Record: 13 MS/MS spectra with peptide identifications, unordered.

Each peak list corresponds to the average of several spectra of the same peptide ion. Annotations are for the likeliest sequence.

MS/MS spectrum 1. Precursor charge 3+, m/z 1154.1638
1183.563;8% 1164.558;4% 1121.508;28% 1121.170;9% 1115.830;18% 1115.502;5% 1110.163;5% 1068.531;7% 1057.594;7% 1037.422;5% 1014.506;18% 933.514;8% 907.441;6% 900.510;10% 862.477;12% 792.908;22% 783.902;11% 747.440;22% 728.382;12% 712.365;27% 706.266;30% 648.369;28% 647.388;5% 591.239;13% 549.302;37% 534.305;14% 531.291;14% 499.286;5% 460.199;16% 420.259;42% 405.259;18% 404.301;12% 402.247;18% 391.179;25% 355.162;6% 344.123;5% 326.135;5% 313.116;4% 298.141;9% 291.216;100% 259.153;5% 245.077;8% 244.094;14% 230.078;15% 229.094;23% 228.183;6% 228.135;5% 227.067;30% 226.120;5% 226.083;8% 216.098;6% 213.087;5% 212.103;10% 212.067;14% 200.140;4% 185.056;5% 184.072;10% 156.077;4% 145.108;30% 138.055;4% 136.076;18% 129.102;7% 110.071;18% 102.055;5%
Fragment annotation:
* 291.216 = y_1 +K(+144.10)
* 420.259 = y_2 +E
* 549.302 = y_3 +E
* 712.365 = y_4 +Y
* 1068.531 = y_7 +NEI
* 1183.563 = y_8 +D
* 728.382 = y_9 2+ +K(+144.10)
* 792.908 = y_10 2+ +E
* 907.441 = y_12 2+ +ND
* 1014.506 = y_14 2+ +TI
* 1164.558 = y_17 2+ +AND
* 391.179 = b_2 +(+144.10)-MD
* 402.247 = y_2-H2O
* 531.291 = y_3-H2O
* 783.902 = y_10-H2O 2+
* 460.199 = b_3-H3PO4
* 591.239 = b_4-H3PO4
* 706.266 = b_5-H3PO4
* 1121.508 = prec-H3PO4 3+
* 200.140 = IN-CO internal
* 216.098 = NT internal
* 226.083 = NE-H2O internal
* 227.067 = DE-H2O internal
* 228.135 = IN internal
* 230.078 = DN internal
* 244.094 = NE internal
* 245.077 = DE internal
* 102.055 = Imm-E
* 136.076 = Imm-Y
* 145.108 = cleaved tag
ID: (+144.10)-MDS(+79.97)MDNTNANDTINDEK(+144.10)DNEIYEEK(+144.10) [98%]
Calculated mass: 3459.4697 Da; Bonds covered: 12 of 24; Residues the ladder does not order: M1-D2, S3-N8, A9-D11, T12-I13, N14-D15, N19-I21

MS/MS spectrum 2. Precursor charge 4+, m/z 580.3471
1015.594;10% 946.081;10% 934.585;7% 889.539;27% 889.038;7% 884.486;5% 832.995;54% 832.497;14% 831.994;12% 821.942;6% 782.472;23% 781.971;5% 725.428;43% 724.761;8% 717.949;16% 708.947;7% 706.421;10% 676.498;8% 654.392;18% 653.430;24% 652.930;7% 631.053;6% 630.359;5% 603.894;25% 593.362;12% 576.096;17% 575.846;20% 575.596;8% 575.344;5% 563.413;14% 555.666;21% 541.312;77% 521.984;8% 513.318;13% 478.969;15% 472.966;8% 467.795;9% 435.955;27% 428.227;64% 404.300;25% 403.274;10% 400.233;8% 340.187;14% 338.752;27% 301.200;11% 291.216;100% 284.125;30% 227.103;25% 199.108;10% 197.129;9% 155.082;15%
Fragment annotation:
* 291.216 = y_1 +K(+144.10)
* 563.413 = y_2 +K(+144.10)
* 676.498 = y_3 +I
* 338.752 = y_3 2+
* 403.274 = y_4 2+ +E
* 934.585 = y_5 +E
* 467.795 = y_5 2+
* 603.894 = y_6 2+ +K(+144.10)
* 653.430 = y_7 2+ +V
* 435.955 = y_7 3+
* 717.949 = y_8 2+ +E
* 478.969 = y_8 3+
* 782.472 = y_9 2+ +E
* 521.984 = y_9 3+
* 832.995 = y_10 2+ +T
* 555.666 = y_10 3+
* 889.539 = y_11 2+ +I
* 593.362 = y_11 3+
* 946.081 = y_12 2+ +I
* 631.053 = y_12 3+
* 706.421 = y_14 3+ +PE
* 428.227 = b_3 +(+144.10)-GPE
* 541.312 = b_4 +I
* 654.392 = b_5 +I
* 884.486 = b_7 +TE
* 821.942 = b_12 2+
* 708.947 = y_8-H2O 2+
* 400.233 = a_3
* 513.318 = a_4
* 575.846 = prec-H2O 4+
* 576.096 = prec-NH3 4+
* 199.108 = PE-CO internal
* 227.103 = PE internal
* 340.187 = PEI internal
* 630.359 = EEVK(+144.10) internal
ID: (+144.10)-GPEIITEEVK(+144.10)EEIK(+144.10)K(+144.10) [99%]
Calculated mass: 2317.3592 Da; Bonds covered: 13 of 14; Residues the ladder does not order: P2-E3

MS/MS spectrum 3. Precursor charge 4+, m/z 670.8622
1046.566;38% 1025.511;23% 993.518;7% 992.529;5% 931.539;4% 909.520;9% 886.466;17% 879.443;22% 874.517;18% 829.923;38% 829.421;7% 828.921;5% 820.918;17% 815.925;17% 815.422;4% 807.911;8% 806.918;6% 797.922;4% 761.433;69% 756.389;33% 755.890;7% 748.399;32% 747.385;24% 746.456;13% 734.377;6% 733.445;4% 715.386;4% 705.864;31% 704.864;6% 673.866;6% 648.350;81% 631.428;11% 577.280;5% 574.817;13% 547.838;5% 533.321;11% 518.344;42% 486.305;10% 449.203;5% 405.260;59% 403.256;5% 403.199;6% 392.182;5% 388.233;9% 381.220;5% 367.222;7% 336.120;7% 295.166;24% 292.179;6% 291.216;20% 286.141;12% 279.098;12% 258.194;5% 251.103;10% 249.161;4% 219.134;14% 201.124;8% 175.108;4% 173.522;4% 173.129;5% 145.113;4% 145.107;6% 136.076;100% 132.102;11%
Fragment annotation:
* 291.216 = y_1 +K(+144.10)
* 405.260 = y_2 +N
* 518.344 = y_3 +I
* 631.428 = y_4 +I
* 746.456 = y_5 +D
* 909.520 = y_6 +Y
* 258.194 = b_1 +(+144.10)-I
* 577.280 = b_4 +M(+15.99)GD
* 574.817 = b_8 2+
* 648.350 = b_9 2+ +F
* 705.864 = b_10 2+ +D
* 756.389 = b_11 2+ +T
* 829.923 = b_12 2+ +F
* 886.466 = b_13 2+ +I
* 1025.511 = b_15 2+ +YD
* 388.233 = y_2-NH3
* 815.422 = y_12-H2O 2+
* 747.385 = b_11-H2O 2+
* 820.918 = b_12-H2O 2+
* 251.103 = YD-CO internal
* 279.098 = YD internal
* 392.182 = IYD internal
* 136.076 = Imm-Y
* 145.107 = cleaved tag
ID: (+144.10)-IM(+15.99)GDALK(+144.10)DFDTFIYDIINK(+144.10) [99%]
Calculated mass: 2679.4195 Da; Bonds covered: 13 of 18; Residues the ladder does not order: M2-D4, A5-D8

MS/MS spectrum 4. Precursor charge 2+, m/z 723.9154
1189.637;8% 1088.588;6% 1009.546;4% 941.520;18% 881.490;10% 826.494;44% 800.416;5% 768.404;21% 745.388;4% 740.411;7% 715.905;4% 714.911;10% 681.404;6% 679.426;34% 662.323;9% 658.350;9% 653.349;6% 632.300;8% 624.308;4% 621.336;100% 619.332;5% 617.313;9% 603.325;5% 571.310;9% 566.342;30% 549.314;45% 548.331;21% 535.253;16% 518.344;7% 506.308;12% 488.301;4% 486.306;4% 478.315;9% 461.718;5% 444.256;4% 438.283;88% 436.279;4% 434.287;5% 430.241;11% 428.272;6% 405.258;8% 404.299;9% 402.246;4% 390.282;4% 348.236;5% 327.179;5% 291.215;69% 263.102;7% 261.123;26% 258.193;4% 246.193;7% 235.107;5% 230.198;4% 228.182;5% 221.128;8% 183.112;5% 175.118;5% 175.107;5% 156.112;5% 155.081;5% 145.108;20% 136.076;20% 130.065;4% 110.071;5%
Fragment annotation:
* 291.215 = y_1 +K(+144.10)
* 438.283 = y_2 +F
* 566.342 = y_3 +Q
* 679.426 = y_4 +L
* 826.494 = y_5 +F
* 941.520 = y_6 +D
* 1088.588 = y_7 +F
* 1189.637 = y_8 +T
* 258.193 = b_1 +(+144.10)-I
* 506.308 = b_3 +TF
* 621.336 = b_4 +D
* 768.404 = b_5 +F
* 881.490 = b_6 +L
* 1009.546 = b_7 +Q
* 548.331 = y_3-H2O
* 549.314 = y_3-NH3
* 488.301 = b_3-H2O
* 603.325 = b_4-H2O
* 230.198 = a_1
* 478.315 = a_3
* 740.411 = a_5
* 714.911 = prec-H2O 2+
* 235.107 = FD-CO internal
* 263.102 = FD internal
* 145.108 = cleaved tag
ID: (+144.10)-ITFDFLQFK(+144.10) [99%]
Calculated mass: 1445.8162 Da; Bonds covered: 8 of 8; Residues the ladder does not order: none

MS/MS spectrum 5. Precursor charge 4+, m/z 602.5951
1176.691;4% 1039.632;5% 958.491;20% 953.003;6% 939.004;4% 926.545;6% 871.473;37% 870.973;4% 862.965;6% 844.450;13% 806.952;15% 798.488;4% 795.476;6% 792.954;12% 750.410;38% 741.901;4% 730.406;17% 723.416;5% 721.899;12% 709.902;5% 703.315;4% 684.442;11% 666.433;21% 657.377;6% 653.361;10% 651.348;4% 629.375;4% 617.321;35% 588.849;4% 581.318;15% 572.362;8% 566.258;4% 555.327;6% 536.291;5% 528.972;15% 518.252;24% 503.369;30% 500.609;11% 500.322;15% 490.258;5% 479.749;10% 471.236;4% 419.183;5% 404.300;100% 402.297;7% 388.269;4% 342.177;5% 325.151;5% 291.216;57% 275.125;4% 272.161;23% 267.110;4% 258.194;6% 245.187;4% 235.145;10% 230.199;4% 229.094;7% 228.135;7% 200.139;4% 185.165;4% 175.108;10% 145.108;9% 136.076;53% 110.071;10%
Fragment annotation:
* 291.216 = y_1 +K(+144.10)
* 404.300 = y_2 +L
* 503.369 = y_3 +V
* 666.433 = y_4 +Y
* 795.476 = y_5 +E
* 258.194 = b_1 +(+144.10)-I
* 500.322 = b_3 +LE
* 684.442 = b_5 +AI
* 798.488 = b_6 +N
* 926.545 = b_7 +Q
* 1039.632 = b_8 +L
* 1176.691 = b_9 +H
* 588.849 = b_9 2+
* 657.377 = b_10 2+ +H
* 721.899 = b_11 2+ +E
* 750.410 = b_12 2+ +G
* 500.609 = b_12 3+
* 806.952 = b_13 2+ +I
* 871.473 = b_14 2+ +E
* 581.318 = b_14 3+
* 953.003 = b_15 2+ +Y
* 741.901 = b_12-NH3 2+
* 862.965 = b_14-NH3 2+
* 230.199 = a_1
* 200.139 = IN-CO internal
* 228.135 = IN internal
* 267.110 = HE internal
* 275.125 = HH internal
* 110.071 = Imm-H
* 136.076 = Imm-Y
* 145.108 = cleaved tag
ID: (+144.10)-ILEAINQLHHEGIEYVLK(+144.10) [99%]
Calculated mass: 2406.3515 Da; Bonds covered: 15 of 17; Residues the ladder does not order: L2-E3, A4-I5

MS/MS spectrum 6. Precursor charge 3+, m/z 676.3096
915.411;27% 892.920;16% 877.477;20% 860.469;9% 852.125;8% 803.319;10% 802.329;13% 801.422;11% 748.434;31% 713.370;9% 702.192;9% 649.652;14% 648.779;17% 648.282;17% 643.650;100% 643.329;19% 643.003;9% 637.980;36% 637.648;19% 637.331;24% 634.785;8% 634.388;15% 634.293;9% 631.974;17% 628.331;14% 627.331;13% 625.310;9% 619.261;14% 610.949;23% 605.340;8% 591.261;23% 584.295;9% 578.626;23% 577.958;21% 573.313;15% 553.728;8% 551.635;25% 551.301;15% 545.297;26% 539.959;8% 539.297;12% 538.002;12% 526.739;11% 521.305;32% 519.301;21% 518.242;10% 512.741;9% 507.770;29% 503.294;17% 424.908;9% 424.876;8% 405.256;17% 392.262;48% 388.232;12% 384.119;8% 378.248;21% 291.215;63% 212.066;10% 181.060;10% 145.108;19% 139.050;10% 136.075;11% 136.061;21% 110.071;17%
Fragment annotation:
* 291.215 = y_1 +K(+144.10)
* 392.262 = y_2 +T
* 521.305 = y_3 +E
* 634.388 = y_4 +I
* 748.434 = y_5 +N
* 877.477 = y_6 +E
* 507.770 = y_7 2+ +H
* 619.261 = b_4
* 503.294 = y_3-H2O
* 802.329 = b_6-H3PO4
* 915.411 = b_7-H3PO4
* 526.739 = b_8-H3PO4 2+
* 591.261 = b_9-H3PO4 2+
* 648.282 = b_10-H3PO4 2+
* 643.650 = prec-H3PO4 3+
* 110.071 = Imm-H
* 145.108 = cleaved tag
* 648.779 = b_10-H3PO4 2+ iso1
* 803.319 = b_6-H3PO4 iso1
ID: (+144.10)-MDNNS(+79.97)NIHENIETK(+144.10) [99%]
Calculated mass: 2025.9071 Da; Bonds covered: 8 of 13; Residues the ladder does not order: M1-N4, S5-I7

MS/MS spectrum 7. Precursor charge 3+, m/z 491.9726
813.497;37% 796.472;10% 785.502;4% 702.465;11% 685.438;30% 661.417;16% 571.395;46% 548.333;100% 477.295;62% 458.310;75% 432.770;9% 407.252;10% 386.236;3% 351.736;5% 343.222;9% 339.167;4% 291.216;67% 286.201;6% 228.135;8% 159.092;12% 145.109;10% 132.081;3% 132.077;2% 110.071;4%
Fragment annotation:
* 291.216 = y_1 +K(+144.10)
* 477.295 = y_2 +W
* 548.333 = y_3 +A
* 661.417 = y_4 +I
* 458.310 = b_3 +(+144.10)-LTV
* 571.395 = b_4 +L
* 685.438 = b_5 +N
* 813.497 = b_6 +Q
* 796.472 = b_6-NH3
* 785.502 = a_6
* 228.135 = LN internal
* 159.092 = Imm-W
* 145.109 = cleaved tag
ID: (+144.10)-LTVLNQIAWK(+144.10) [99%]
Calculated mass: 1472.8959 Da; Bonds covered: 7 of 9; Residues the ladder does not order: L1-V3

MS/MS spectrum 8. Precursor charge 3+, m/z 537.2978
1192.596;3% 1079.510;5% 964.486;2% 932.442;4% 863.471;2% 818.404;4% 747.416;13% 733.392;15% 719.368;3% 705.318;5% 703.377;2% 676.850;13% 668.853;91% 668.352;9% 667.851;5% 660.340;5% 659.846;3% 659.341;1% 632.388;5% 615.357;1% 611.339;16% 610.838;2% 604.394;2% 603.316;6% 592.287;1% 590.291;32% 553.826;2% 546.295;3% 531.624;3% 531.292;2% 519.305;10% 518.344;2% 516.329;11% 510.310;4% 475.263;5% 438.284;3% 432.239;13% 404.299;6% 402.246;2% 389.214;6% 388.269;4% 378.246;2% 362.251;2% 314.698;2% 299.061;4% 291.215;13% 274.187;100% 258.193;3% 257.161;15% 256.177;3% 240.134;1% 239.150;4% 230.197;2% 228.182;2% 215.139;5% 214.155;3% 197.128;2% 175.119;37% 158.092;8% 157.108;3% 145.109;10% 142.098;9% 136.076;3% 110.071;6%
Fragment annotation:
* 175.119 = y_1 +R
* 274.187 = y_2 +V
* 389.214 = y_3 +D
* 863.471 = y_6 +K(+144.10)SD
* 432.239 = y_6 2+
* 546.295 = y_8 2+ +LD
* 603.316 = y_9 2+ +N
* 676.850 = y_10 2+ +F
* 258.193 = b_1 +(+144.10)-L
* 519.305 = b_3 +FN
* 632.388 = b_4 +L
* 747.416 = b_5 +D
* 510.310 = b_6 2+ +K(+144.10)
* 553.826 = b_7 2+ +S
* 611.339 = b_8 2+ +D
* 668.853 = b_9 2+ +D
* 157.108 = y_1-H2O
* 158.092 = y_1-NH3
* 256.177 = y_2-H2O
* 257.161 = y_2-NH3
* 667.851 = y_10-H2O 2+
* 615.357 = b_4-NH3
* 659.846 = b_9-H2O 2+
* 660.340 = b_9-NH3 2+
* 230.197 = a_1
* 604.394 = a_4
* 531.292 = prec-H2O 3+
* 531.624 = prec-NH3 3+
* 475.263 = DK(+144.10)S internal
* 590.291 = DK(+144.10)SD internal
* 145.109 = cleaved tag
ID: (+144.10)-LFNLDK(+144.10)SDDVR [99%]
Calculated mass: 1608.8715 Da; Bonds covered: 10 of 10; Residues the ladder does not order: none

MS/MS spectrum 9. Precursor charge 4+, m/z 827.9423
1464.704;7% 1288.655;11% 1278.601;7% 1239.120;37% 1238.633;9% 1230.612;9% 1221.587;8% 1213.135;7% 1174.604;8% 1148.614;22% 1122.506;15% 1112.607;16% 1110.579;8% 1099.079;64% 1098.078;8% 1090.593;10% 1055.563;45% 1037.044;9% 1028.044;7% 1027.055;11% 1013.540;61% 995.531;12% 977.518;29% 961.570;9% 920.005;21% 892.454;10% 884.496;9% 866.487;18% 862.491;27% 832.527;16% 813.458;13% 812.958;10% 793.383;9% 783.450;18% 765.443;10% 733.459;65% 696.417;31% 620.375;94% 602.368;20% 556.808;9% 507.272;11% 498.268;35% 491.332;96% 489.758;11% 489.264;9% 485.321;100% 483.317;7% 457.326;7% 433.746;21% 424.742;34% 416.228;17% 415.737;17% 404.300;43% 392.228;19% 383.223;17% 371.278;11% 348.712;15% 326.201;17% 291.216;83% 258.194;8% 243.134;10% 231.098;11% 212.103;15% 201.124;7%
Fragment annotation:
* 291.216 = y_1 +K(+144.10)
* 404.300 = y_2 +L
* 491.332 = y_3 +S
* 620.375 = y_4 +E
* 733.459 = y_5 +I
* 832.527 = y_6 +V
* 961.570 = y_7 +E
* 812.958 = y_11 2+
* 862.491 = y_12 2+ +V
* 920.005 = y_13 2+ +D
* 977.518 = y_14 2+ +D
* 1027.055 = y_15 2+ +V
* 1055.563 = y_16 2+ +G
* 1099.079 = y_17 2+ +S
* 1148.614 = y_18 2+ +V
* 1213.135 = y_19 2+ +E
* 258.194 = b_1 +(+144.10)-L
* 371.278 = b_2 +L
* 485.321 = b_3 +N
* 696.417 = b_5 +PN
* 783.450 = b_6 +S
* 884.496 = b_7 +T
* 1013.540 = b_8 +E
* 1112.607 = b_9 +V
* 1174.604 = b_19 2+
* 1239.120 = b_20 2+ +E
* 1288.655 = b_21 2+ +V
* 602.368 = y_4-H2O
* 765.443 = b_6-H2O
* 866.487 = b_7-H2O
* 995.531 = b_8-H2O
* 1230.612 = b_20-NH3 2+
* 457.326 = a_3
* 201.124 = SL internal
* 212.103 = NP internal
* 231.098 = TE internal
* 243.134 = IE internal
* 813.458 = y_11 2+ iso1
ID: (+144.10)-LLNPNSTEVSGVDDVK(+144.10)DFEEVIESLK(+144.10) [99%]
Calculated mass: 3307.7401 Da; Bonds covered: 21 of 25; Protein: Myosin-A (MyoA, Q8IDR3); Residues: 315-340; Organism: Plasmodium falciparum; Residues the ladder does not order: P4-N5, K16-E19

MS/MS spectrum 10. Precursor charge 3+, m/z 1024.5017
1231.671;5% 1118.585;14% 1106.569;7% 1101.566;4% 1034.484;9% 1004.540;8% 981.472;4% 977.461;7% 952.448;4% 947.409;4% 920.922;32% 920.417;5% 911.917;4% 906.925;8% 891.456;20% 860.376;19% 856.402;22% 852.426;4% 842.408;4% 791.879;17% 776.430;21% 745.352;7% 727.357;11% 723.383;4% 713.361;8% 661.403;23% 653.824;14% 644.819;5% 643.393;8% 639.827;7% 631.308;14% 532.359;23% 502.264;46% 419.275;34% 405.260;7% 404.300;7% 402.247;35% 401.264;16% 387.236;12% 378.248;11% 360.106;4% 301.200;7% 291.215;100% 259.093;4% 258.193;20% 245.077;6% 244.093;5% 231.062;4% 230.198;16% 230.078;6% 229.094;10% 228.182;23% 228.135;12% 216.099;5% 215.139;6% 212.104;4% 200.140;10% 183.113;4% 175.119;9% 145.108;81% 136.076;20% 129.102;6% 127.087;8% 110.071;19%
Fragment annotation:
* 291.215 = y_1 +K(+144.10)
* 419.275 = y_2 +Q
* 532.359 = y_3 +I
* 661.403 = y_4 +E
* 776.430 = y_5 +D
* 891.456 = y_6 +D
* 1004.540 = y_7 +I
* 1118.585 = y_8 +N
* 1231.671 = y_9 +I
* 1106.569 = y_16 2+
* 258.193 = b_1 +(+144.10)-I
* 387.236 = b_2 +E
* 502.264 = b_3 +D
* 631.308 = b_4 +E
* 745.352 = b_5 +N
* 860.376 = b_6 +D
* 947.409 = b_7 +S
* 653.824 = b_9 2+ +SK(+144.10)
* 727.357 = b_10 2+ +F
* 791.879 = b_11 2+ +E
* 856.402 = b_12 2+ +E
* 920.922 = b_13 2+ +E
* 977.461 = b_14 2+ +I
* 1034.484 = b_15 2+ +N
* 401.264 = y_2-H2O
* 402.247 = y_2-NH3
* 643.393 = y_4-H2O
* 1101.566 = y_8-NH3
* 644.819 = b_9-H2O 2+
* 911.917 = b_13-H2O 2+
* 230.198 = a_1
* 200.140 = IN-CO internal
* 216.099 = EN-CO internal
* 228.135 = IN internal
* 230.078 = ND internal
* 231.062 = DD internal
* 244.093 = EN internal
* 245.077 = ED internal
* 259.093 = EE internal
* 360.106 = DDE internal
* 145.108 = cleaved tag
ID: (+144.10)-IEDENDSSK(+144.10)FEEEINIDDEIQK(+144.10) [99%]
Calculated mass: 3070.4832 Da; Bonds covered: 20 of 21; Residues the ladder does not order: S8-K9

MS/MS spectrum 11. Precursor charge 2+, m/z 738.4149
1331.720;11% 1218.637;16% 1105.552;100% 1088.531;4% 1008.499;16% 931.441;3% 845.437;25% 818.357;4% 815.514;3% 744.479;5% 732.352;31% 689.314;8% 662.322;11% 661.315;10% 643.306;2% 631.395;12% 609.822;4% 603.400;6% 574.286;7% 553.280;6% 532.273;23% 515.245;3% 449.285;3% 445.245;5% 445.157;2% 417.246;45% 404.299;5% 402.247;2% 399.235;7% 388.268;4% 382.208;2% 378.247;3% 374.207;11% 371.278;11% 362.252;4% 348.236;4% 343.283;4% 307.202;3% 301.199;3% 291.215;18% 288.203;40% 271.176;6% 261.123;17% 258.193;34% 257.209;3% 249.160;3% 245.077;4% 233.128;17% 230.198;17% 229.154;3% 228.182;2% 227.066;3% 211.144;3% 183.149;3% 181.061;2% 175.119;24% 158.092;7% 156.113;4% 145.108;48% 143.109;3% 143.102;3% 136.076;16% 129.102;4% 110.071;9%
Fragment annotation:
* 175.119 = y_1 +R
* 288.203 = y_2 +L
* 417.246 = y_3 +E
* 532.273 = y_4 +D
* 661.315 = y_5 +E
* 732.352 = y_6 +A
* 845.437 = y_7 +L
* 1008.499 = y_8 +Y
* 1105.552 = y_9 +P
* 553.280 = y_9 2+
* 1218.637 = y_10 +L
* 609.822 = y_10 2+
* 258.193 = b_1 +(+144.10)-L
* 371.278 = b_2 +L
* 631.395 = b_4 +PY
* 744.479 = b_5 +L
* 815.514 = b_6 +A
* 158.092 = y_1-NH3
* 271.176 = y_2-NH3
* 399.235 = y_3-H2O
* 515.245 = y_4-NH3
* 643.306 = y_5-H2O
* 1088.531 = y_9-NH3
* 230.198 = a_1
* 343.283 = a_2
* 603.400 = a_4
* 183.149 = LP-CO internal
* 211.144 = LP internal
* 227.066 = ED-H2O internal
* 233.128 = PY-CO internal
* 245.077 = ED internal
* 261.123 = PY internal
* 374.207 = LPY internal
* 445.157 = AEDE internal
* 445.245 = PYLA internal
* 574.286 = PYLAE internal
* 689.314 = PYLAED internal
* 136.076 = Imm-Y
* 145.108 = cleaved tag
ID: (+144.10)-LLPYLAEDELR [99%]
Calculated mass: 1474.8153 Da; Bonds covered: 10 of 10; Residues the ladder does not order: none

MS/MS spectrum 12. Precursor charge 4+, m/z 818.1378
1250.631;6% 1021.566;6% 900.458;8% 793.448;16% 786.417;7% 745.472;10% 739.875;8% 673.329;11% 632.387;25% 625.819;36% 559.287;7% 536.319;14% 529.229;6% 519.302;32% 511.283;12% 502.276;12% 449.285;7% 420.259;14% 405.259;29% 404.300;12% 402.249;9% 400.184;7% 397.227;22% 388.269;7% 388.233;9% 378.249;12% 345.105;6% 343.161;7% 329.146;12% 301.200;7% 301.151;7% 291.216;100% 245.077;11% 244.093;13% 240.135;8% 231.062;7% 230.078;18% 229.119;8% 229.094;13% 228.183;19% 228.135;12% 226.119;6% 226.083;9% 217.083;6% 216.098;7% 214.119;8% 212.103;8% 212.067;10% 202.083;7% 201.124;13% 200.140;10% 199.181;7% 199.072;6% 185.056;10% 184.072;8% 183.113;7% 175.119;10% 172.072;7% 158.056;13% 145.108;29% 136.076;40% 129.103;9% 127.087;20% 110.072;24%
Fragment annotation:
* 291.216 = y_1 +K(+144.10)
* 405.259 = y_2 +N
* 519.302 = y_3 +N
* 632.387 = y_4 +I
* 745.472 = y_5 +L
* 793.448 = b_4
* 397.227 = b_4 2+
* 1021.566 = b_6 +ID
* 511.283 = b_6 2+
* 1250.631 = b_8 +ND
* 625.819 = b_8 2+
* 739.875 = b_10 2+ +ID
* 388.233 = y_2-NH3
* 502.276 = y_3-NH3
* 343.161 = IDN internal
* 345.105 = DND internal
* 145.108 = cleaved tag
ID: (+144.10)-K(+144.10)NFDIDNDIDNDDDDEDDLLINNK(+144.10) [90%]
Calculated mass: 3268.5221 Da; Bonds covered: 9 of 23; Residues the ladder does not order: K1-D4, I5-D6, N7-D8, I9-D10, N11-L19

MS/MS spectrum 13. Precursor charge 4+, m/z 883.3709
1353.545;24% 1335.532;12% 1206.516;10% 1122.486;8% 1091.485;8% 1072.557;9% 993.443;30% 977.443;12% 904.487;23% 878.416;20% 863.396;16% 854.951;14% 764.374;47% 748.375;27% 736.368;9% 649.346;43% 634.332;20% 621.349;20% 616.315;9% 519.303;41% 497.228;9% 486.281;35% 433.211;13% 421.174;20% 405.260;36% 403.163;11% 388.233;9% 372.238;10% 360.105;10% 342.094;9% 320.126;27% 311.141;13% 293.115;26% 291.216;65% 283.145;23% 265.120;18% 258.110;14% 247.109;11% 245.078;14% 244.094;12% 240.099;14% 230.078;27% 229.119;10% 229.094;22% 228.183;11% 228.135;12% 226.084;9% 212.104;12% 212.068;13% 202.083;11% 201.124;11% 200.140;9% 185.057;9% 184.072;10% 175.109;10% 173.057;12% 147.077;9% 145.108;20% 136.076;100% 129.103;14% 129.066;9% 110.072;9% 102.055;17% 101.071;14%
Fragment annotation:
* 291.216 = y_1 +K(+144.10)
* 405.260 = y_2 +N
* 519.303 = y_3 +N
* 634.332 = y_4 +D
* 748.375 = y_5 +N
* 863.396 = y_6 +D
* 977.443 = y_7 +N
* 1091.485 = y_8 +N
* 1206.516 = y_9 +D
* 372.238 = b_2 +(+144.10)-IN
* 486.281 = b_3 +N
* 649.346 = b_4 +Y
* 764.374 = b_5 +D
* 878.416 = b_6 +N
* 993.443 = b_7 +D
* 1122.486 = b_8 +E
* 388.233 = y_2-NH3
* 616.315 = y_4-H2O
* 621.349 = a_4
* 736.368 = a_5
* 201.124 = DL-CO internal
* 202.083 = DN-CO internal
* 229.094 = NN internal
* 229.119 = DL internal
* 230.078 = DN internal
* 240.099 = EQ-H2O internal
* 245.078 = DE internal
* 258.110 = EQ internal
* 265.120 = YE-CO internal
* 283.145 = FY-CO internal
* 293.115 = YE internal
* 311.141 = FY internal
* 342.094 = DED-H2O internal
* 360.105 = DED internal
* 403.163 = YEQ-H2O internal
* 421.174 = YEQ internal
* 101.071 = Imm-Q
* 102.055 = Imm-E
* 136.076 = Imm-Y
* 145.108 = cleaved tag
ID: (+144.10)-INNYDNDEDDLFYEQYEDNNDNDNNK(+144.10) [99%]
Calculated mass: 3529.4546 Da; Bonds covered: 16 of 25; Protein: Eukaryotic translation initiation factor 2-alpha kinase PK4 (PK4, C6KTB8); Residues: 956-981; Organism: Plasmodium falciparum; Residues the ladder does not order: I1-N2, D9-E17

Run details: Sample source (organism): Plasmodium falciparum. Fragmentation technique: HCD.